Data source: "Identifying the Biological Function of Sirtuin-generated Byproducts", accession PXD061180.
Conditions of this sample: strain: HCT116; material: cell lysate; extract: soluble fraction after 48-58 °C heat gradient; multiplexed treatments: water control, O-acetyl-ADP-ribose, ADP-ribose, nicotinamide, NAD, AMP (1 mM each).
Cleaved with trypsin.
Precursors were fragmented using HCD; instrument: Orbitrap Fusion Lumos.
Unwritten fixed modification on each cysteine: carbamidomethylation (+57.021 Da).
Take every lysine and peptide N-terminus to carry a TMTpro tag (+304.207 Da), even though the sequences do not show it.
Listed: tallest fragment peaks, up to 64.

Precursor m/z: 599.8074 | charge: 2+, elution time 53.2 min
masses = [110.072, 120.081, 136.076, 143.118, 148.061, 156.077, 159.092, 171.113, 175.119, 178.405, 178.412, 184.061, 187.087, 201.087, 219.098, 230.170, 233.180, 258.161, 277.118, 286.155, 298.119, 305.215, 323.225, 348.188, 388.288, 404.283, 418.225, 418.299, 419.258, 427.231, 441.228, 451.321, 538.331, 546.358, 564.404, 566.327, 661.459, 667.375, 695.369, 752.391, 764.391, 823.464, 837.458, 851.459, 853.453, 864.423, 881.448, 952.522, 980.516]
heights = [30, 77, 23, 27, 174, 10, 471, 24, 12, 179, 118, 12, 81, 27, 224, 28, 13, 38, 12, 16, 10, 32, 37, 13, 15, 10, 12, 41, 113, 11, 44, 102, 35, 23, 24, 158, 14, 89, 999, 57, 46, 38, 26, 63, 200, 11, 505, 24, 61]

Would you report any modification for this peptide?
No, nothing to report.

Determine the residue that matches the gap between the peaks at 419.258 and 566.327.
A gap of 147.069 fits phenylalanine (F), residue mass 147.068.

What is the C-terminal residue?
It is glutamate (E).

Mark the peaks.
148.061: y1 +E
219.098: y2 +A
419.258: b1 +N
566.327: b2 +F
695.369: b3 +E
881.448: b4 +W
980.516: b5 +V
201.087: y2-H2O
864.423: b4-NH3
538.331: a2
667.375: a3
853.453: a4
952.522: a5
143.118: int. VA-CO
171.113: int. VA
258.161: int. WV-CO
277.118: int. FE
286.155: int. WV
120.081: F immonium
159.092: W immonium
305.215: intact tag

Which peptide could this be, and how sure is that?
NFEWVAE, probability 99%